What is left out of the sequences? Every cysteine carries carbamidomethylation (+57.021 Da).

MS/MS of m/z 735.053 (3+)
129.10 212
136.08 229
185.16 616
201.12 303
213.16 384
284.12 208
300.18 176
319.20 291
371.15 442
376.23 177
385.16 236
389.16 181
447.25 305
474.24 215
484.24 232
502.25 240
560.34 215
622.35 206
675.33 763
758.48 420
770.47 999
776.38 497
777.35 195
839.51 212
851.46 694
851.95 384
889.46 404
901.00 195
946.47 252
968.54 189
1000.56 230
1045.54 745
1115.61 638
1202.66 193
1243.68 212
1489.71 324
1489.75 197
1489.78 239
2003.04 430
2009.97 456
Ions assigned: 319.20 [y3 +TAK]; 447.25 [y4 +Q]; 560.34 [y5 +I]; 770.47 [y7 +PL]; 1000.56 [y9 +TE]; 1115.61 [y10 +D]; 1243.68 [y11 +K]; 622.35 [y11++]; 1489.75 [y13 +DM]; 851.46 [y15++ +LV]; 901.00 [y16++ +V]; 2003.04 [y18 +DS]; 1045.54 [y19++ +S]; 201.12 [b2 +IS]; 502.25 [b5 +DSV]; 129.10 [y1-H2O]; 484.24 [b5-H2O]; 185.16 [VL-CO internal]; 213.16 [VL internal]; 474.24 [VDMK internal]
Ranking:
- ISDSVLVDMKDTEPLIQTAK - confident
Chemical formula: C95H163N23O34S; Theoretical neutral mass: 2202.1454 Da; Bonds covered: 12 of 19; Neutral mass: 2202.137 Da; Order not fixed by the main ion series: D3-S4, L6-V7, D8-M9, T12-E13, P14-L15, T18-K20

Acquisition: The sample under study is from Sus scrofa domesticus. Conditions of this sample: material: spermatozoa. Peptides were generated by digestion with trypsin. What were the spectra measured on? TripleTOF 5600.